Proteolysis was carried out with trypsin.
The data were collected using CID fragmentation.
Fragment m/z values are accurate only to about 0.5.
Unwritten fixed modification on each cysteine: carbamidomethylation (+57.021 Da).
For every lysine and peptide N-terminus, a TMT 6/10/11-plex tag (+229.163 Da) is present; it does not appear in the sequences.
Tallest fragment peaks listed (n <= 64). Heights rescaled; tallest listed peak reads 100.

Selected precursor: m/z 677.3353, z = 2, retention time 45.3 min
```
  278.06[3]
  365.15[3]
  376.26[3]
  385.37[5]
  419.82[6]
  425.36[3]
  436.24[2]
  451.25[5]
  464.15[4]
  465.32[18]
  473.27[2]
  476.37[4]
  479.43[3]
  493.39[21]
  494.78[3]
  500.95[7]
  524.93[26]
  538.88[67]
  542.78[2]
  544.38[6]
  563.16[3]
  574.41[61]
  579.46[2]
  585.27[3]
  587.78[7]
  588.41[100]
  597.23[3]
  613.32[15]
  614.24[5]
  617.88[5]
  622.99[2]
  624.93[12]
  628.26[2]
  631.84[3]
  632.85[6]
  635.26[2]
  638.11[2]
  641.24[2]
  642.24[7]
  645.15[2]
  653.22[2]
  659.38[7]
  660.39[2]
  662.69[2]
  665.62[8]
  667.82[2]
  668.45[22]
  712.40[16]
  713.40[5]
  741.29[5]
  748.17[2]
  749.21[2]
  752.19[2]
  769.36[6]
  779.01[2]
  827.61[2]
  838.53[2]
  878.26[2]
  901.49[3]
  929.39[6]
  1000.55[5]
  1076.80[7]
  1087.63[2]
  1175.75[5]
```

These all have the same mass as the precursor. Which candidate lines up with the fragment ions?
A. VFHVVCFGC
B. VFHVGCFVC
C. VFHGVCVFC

B = VFHVGCFVC. Number of matched b and y ions: 9 for A, 17 for B and 12 for C.

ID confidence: 0.99
Fragment annotation: 278.06 -> y2 +VC, 642.24 -> y5 +GCF, 741.29 -> y6 +V, 878.26 -> y7 +H, 476.37 -> b2 +VF, 613.32 -> b3 +H, 712.40 -> b4 +V, 769.36 -> b5 +G, 929.39 -> b6 +C, 465.32 -> b6++, 538.88 -> b7++ +F, 1175.75 -> b8 +V, 588.41 -> b8++, 901.49 -> a6, 668.45 -> p-H2O++, 614.24 -> b3 13C, 713.40 -> b4 13C